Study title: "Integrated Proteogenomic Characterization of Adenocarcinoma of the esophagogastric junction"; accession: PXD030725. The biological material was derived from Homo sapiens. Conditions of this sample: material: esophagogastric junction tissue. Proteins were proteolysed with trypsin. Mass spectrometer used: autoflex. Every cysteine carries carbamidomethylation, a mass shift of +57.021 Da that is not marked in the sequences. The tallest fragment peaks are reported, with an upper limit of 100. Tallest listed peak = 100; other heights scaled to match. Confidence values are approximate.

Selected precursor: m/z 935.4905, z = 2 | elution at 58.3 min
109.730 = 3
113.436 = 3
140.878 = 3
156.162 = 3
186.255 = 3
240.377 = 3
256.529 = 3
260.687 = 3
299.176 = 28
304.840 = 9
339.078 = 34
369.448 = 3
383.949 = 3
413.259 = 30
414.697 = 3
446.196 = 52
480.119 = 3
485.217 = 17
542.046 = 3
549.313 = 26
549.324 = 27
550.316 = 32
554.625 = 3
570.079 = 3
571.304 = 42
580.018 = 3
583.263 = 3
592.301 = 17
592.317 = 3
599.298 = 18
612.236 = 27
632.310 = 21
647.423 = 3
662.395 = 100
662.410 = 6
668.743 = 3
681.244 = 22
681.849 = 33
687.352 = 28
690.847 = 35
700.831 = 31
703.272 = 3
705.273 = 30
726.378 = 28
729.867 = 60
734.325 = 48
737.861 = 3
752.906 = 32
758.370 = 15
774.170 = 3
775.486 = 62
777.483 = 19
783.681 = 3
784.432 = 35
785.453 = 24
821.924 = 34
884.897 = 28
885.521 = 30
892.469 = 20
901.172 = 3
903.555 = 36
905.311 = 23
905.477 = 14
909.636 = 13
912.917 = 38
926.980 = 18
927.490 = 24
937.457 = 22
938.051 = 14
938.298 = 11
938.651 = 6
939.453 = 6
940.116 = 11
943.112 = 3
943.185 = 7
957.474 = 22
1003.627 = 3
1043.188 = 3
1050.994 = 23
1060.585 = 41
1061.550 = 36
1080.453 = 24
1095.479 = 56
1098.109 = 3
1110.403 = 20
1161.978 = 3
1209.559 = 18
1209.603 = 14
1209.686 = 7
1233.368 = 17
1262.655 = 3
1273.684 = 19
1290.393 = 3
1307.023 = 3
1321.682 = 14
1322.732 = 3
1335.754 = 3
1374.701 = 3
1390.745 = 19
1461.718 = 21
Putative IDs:
* NLAIHLLQCSGATWASK (confidence 95%)
Modified residues: only the fixed ones
Share of listed intensity explained: 30%
Backbone bonds with an ion: 8 of 16
Protein's organism: Homo sapiens
Observed mass: 1868.966 Da
Ion assignments: 299.176 -> b3 | 549.313 -> b5 | 592.301 -> y5 | 662.395 -> b6 | 681.849 -> b13-NH3 2+ | 729.867 -> y13 2+ | 775.486 -> b7 | 821.924 -> y15 2+ | 885.521 -> b8-H2O | 903.555 -> b8 | 926.980 -> precursor-NH3 2+ | 927.490 -> precursor-NH3 2+ isotope | 1095.479 -> y10 | 1321.682 -> y12